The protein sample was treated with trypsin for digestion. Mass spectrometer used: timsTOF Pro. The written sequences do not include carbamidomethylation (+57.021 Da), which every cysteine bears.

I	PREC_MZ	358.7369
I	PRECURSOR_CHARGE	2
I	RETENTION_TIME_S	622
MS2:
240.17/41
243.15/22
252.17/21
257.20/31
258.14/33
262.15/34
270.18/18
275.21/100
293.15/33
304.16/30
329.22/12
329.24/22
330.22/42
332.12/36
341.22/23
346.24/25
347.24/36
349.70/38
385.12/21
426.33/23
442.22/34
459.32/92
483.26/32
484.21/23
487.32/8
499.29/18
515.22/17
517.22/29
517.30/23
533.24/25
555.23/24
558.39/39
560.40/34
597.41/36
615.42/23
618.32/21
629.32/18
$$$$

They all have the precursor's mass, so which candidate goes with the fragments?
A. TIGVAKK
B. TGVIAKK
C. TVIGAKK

Answer: B

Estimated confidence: 99%
Assigned peaks:
257.20	y2-H2O
258.14	b3
270.18	int. GVI
275.21	y2
329.22	y3-NH3
341.22	int. GVIA
346.24	y3
459.32	y4
558.39	y5
615.42	y6